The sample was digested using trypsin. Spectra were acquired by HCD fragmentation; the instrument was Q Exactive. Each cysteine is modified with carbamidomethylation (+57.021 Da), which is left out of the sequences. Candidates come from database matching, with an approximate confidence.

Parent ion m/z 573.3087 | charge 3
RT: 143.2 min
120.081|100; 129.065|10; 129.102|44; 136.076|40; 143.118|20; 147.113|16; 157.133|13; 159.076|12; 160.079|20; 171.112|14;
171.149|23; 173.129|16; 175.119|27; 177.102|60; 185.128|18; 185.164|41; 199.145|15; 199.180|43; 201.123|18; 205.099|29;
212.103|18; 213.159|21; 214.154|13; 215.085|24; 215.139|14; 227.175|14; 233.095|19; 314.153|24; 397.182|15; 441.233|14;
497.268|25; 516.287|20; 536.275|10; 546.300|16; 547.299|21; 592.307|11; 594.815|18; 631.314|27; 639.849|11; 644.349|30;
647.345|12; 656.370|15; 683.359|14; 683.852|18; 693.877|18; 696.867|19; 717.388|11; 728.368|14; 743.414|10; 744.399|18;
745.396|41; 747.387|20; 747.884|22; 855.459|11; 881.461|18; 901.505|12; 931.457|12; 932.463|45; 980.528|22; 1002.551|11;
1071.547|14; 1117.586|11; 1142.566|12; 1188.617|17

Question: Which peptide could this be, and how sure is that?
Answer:
* MTVVVADTGDLEAIRK [99%]

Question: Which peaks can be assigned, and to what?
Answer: 129.10: y1-H2O | 147.11: y1 | 205.10: a2 | 215.09: b2-H2O | 233.10: b2 | 314.15: b3-H2O | 594.82: y11++ | 644.35: y12++ | 693.88: y13++ | 743.41: y14++ | 901.51: y8 | 1002.55: y9 | 1117.59: y10 | 1188.62: y11

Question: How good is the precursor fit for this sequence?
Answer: The calculated m/z comes out at 573.3100, for an error of -2.2 ppm.

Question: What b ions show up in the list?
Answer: b2.